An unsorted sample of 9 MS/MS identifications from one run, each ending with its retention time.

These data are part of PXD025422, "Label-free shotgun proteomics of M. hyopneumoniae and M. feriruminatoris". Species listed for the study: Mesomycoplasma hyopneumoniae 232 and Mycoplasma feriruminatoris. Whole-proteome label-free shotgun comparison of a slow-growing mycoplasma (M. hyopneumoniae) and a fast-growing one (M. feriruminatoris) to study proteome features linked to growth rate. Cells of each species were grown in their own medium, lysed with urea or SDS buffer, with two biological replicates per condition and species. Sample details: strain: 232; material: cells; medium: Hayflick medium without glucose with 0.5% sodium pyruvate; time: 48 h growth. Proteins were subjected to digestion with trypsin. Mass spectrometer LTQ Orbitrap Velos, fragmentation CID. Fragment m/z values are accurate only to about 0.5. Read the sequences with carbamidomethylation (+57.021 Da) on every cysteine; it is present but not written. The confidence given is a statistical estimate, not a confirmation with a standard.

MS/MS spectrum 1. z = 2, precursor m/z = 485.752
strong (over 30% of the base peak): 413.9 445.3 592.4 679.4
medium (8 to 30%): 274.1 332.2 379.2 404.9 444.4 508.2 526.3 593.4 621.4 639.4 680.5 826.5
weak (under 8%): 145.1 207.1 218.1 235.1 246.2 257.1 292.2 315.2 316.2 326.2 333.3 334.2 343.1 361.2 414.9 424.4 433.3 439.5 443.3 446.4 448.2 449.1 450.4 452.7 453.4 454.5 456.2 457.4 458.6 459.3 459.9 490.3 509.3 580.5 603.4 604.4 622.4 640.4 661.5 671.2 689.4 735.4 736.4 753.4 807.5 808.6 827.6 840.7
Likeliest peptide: GSFSFLNAK [almost certain]
Peak annotations:
mz,ion
145.1,b(2)
218.1,y(2)
274.1,b(3)-H2O
292.2,b(3)
315.2,y(3)-NH3
332.2,y(3)
361.2,b(4)-H2O
379.2,b(4)
404.9,y(7)-H2O²⁺
413.9,y(7)²⁺
445.3,y(4)
446.4,y(4) isotope
508.2,b(5)-H2O
509.3,b(5)-H2O isotope
526.3,b(5)
592.4,y(5)
593.4,y(5) isotope
621.4,b(6)-H2O
622.4,b(6)-H2O isotope
639.4,b(6)
640.4,b(6) isotope
679.4,y(6)
680.5,y(6) isotope
735.4,b(7)-H2O
736.4,b(7)-NH3
753.4,b(7)
808.6,y(7)-H2O
826.5,y(7)
827.6,y(7) isotope
Retention time: 69.7 min

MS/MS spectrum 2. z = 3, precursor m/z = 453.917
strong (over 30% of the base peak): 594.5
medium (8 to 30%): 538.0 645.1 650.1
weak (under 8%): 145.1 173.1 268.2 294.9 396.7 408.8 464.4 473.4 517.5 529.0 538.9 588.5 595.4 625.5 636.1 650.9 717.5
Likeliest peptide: ATIEEVEAEIKK [almost certain]
Peak annotations:
mz,ion
173.1,b(2)
396.7,y(10)³⁺
408.8,y(7)²⁺
473.4,y(8)²⁺
529.0,y(9)-H2O²⁺
538.0,y(9)²⁺
594.5,y(10)²⁺
645.1,y(11)²⁺
717.5,y(6)
Retention time: 63.4 min

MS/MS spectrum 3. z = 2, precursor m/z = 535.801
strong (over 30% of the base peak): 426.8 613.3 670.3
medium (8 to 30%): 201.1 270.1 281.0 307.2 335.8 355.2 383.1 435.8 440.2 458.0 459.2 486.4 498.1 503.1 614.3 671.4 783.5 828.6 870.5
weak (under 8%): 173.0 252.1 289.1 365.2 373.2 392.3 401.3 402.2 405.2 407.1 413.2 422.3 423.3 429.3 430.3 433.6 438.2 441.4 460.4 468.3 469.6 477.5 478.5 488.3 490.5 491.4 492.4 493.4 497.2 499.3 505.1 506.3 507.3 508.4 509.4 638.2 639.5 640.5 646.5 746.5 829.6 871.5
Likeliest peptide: VTSLGPGGLNR [almost certain]
Peak annotations:
mz,ion
173.0,a(2)
201.1,b(2)
270.1,b(3)-H2O
289.1,y(2)
307.2,y(6)²⁺
335.8,y(7)²⁺
373.2,a(4)
383.1,b(4)-H2O
401.3,b(4)
402.2,y(3)
426.8,y(9)-H2O²⁺
435.8,y(9)²⁺
440.2,b(5)-H2O
441.4,b(5)-H2O isotope
459.2,y(4)
460.4,y(4) isotope
486.4,y(10)²⁺
613.3,y(6)
614.3,y(6) isotope
670.3,y(7)
671.4,y(7) isotope
783.5,y(8)
870.5,y(9)
871.5,y(9) isotope
Retention time: 43.5 min

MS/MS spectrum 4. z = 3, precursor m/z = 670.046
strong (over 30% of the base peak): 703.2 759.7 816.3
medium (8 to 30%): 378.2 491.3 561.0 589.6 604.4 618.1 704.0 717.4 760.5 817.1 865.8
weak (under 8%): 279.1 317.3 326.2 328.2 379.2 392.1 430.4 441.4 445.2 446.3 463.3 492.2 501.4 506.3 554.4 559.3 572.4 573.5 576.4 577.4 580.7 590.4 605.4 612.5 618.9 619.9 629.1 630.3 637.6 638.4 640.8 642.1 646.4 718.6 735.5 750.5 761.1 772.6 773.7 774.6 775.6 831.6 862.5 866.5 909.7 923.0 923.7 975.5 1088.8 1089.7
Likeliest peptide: YDVIIIGGGPGGHSLAAILGK [almost certain]
Peak annotations:
mz,ion
279.1,b(2)
317.3,y(3)
378.2,b(3)
379.2,b(3) isotope
491.3,b(4)
492.2,b(4) isotope
561.0,y(12)²⁺
572.4,y(6)
589.6,y(13)²⁺
604.4,b(5)
605.4,b(5) isotope
618.1,y(14)²⁺
646.4,y(15)²⁺
703.2,y(16)²⁺
717.4,b(6)
759.7,y(17)²⁺
772.6,y(8)
774.6,b(7)
775.6,b(7) isotope
816.3,y(18)²⁺
865.8,y(19)²⁺
909.7,y(9)
Retention time: 92.8 min

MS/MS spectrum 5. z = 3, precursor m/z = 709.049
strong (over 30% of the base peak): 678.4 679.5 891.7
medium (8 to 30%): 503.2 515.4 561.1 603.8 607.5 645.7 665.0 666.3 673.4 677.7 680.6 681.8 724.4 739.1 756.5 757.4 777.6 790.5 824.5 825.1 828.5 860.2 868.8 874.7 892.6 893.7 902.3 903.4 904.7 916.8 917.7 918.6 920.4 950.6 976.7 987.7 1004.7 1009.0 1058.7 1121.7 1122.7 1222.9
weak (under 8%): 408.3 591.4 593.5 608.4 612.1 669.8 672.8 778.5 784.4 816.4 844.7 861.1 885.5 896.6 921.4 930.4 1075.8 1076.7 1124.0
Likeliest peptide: IIETANNFFALNVAEAIFK [almost certain]
Peak annotations:
mz,ion
503.2,y(9)²⁺
607.5,y(5)
608.4,y(5) isotope
612.1,y(11)²⁺
678.4,y(6)
679.5,y(6) isotope
724.4,b(13)²⁺
756.5,b(7)
757.4,b(7) isotope
777.6,y(7)
778.5,y(7) isotope
824.5,b(15)²⁺
860.2,b(16)²⁺
891.7,y(8)
916.8,b(17)²⁺
1004.7,y(9)
1058.7,y(10)-NH3
1075.8,y(10)
1121.7,b(10)
1122.7,b(10) isotope
1222.9,y(11)
Retention time: 126.7 min

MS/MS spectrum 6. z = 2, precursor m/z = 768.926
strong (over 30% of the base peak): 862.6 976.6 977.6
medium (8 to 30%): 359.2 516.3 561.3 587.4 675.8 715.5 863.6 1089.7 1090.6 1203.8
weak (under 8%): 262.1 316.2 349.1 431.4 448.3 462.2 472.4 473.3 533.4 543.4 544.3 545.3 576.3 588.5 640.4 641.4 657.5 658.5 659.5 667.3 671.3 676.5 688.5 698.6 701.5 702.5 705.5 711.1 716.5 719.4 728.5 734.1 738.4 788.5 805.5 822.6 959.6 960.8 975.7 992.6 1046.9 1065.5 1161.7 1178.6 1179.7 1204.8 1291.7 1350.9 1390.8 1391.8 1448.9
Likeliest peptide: VSFNINFQDILVK [almost certain]
Peak annotations:
mz,ion
316.2,b(3)-H2O
359.2,y(3)
431.4,b(4)-NH3
448.3,b(4)
472.4,y(4)
533.4,a(5)
543.4,b(5)-H2O
544.3,b(5)-NH3
561.3,b(5)
587.4,y(5)
588.5,y(5) isotope
657.5,b(6)-H2O
675.8,y(11)²⁺
715.5,y(6)
716.5,y(6) isotope
719.4,y(12)²⁺
805.5,b(7)-NH3
822.6,b(7)
862.6,y(7)
863.6,y(7) isotope
959.6,y(8)-NH3
960.8,y(8)-NH3 isotope
976.6,y(8)
977.6,y(8) isotope
1065.5,b(9)
1089.7,y(9)
1090.6,y(9) isotope
1178.6,b(10)
1203.8,y(10)
1204.8,y(10) isotope
1291.7,b(11)
1350.9,y(11)
1390.8,b(12)
Retention time: 100.9 min

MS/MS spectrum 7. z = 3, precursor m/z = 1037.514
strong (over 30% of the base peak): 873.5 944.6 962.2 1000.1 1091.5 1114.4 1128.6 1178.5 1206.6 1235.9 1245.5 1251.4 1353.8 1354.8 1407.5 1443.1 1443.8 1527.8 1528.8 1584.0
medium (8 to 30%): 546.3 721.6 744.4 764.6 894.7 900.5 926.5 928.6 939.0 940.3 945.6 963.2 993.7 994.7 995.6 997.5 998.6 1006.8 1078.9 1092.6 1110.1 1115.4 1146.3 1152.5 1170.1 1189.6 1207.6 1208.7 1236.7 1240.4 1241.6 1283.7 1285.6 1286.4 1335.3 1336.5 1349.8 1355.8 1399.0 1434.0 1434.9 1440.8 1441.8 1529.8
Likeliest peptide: IIADEVDKEDLENVSSFDFAEQINNKK [almost certain]
Peak annotations:
mz,ion
546.3,y(9)²⁺
744.4,y(6)
764.6,y(13)²⁺
873.5,y(7)
900.5,y(23)³⁺
926.5,y(16)-H2O²⁺ or y(8)-H2O
944.6,y(8)
945.6,y(8) isotope
962.2,y(25)³⁺
995.6,b(9)-H2O
1000.1,y(26)³⁺
1091.5,y(9)
1092.6,y(9) isotope
1114.4,y(19)²⁺
1128.6,b(10)
1178.5,y(20)²⁺
1189.6,y(10)-NH3
1206.6,y(10)
1207.6,y(10) isotope
1235.9,y(21)²⁺
1241.6,b(11)
1285.6,y(22)²⁺
1349.8,y(23)²⁺
1353.8,y(11)
1354.8,y(11) isotope
1407.5,y(24)²⁺
1440.8,y(12)
1441.8,y(12) isotope
1443.1,y(25)²⁺
1527.8,y(13)
1528.8,y(13) isotope
Retention time: 82.8 min

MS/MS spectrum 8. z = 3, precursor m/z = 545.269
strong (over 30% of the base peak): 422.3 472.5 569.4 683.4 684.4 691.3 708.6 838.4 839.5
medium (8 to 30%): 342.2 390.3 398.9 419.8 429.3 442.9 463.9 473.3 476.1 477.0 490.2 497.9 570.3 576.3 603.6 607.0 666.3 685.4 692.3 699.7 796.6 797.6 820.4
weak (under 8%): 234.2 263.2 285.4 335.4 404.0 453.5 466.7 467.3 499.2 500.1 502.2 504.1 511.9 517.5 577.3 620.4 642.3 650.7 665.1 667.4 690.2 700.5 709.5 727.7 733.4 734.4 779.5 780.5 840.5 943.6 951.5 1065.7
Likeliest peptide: MSPLFDFLNFSTSK [almost certain]
Peak annotations:
mz,ion
234.2,y(2)
285.4,y(5)²⁺
335.4,y(3)
342.2,y(6)²⁺
398.9,y(7)²⁺
419.8,b(7)²⁺
422.3,y(4)
429.3,b(4)
467.3,b(8)-H2O²⁺
472.5,y(8)²⁺
476.1,b(8)²⁺
569.4,y(5)
570.3,y(5) isotope
576.3,b(5)
577.3,b(5) isotope
603.6,y(10)²⁺
607.0,b(10)²⁺
666.3,y(6)-NH3
667.4,y(6)-NH3 isotope
683.4,y(6)
684.4,y(6) isotope
691.3,b(6)
692.3,b(6) isotope
708.6,y(12)²⁺
796.6,y(7)
797.6,y(7) isotope
820.4,b(7)-H2O
838.4,b(7)
839.5,b(7) isotope
943.6,y(8)
951.5,b(8)
1065.7,b(9)
Retention time: 114.1 min

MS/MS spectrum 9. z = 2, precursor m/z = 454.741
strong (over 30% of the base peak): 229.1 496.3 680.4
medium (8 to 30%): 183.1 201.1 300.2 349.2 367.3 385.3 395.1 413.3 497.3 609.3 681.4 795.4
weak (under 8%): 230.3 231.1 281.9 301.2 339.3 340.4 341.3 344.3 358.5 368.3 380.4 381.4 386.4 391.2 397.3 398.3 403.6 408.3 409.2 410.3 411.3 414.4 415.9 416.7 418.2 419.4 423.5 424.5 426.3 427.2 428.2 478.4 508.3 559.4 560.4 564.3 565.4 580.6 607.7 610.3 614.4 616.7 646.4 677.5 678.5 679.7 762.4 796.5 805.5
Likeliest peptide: LDAIFSDK [almost certain]
Peak annotations:
mz,ion
201.1,a(2)
229.1,b(2)
300.2,b(3)
349.2,y(3)
385.3,a(4)
413.3,b(4)
414.4,b(4) isotope
496.3,y(4)
497.3,y(4) isotope
560.4,b(5)
609.3,y(5)
610.3,y(5) isotope
680.4,y(6)
681.4,y(6) isotope
762.4,b(7)
795.4,y(7)
796.5,y(7) isotope
Retention time: 57.3 min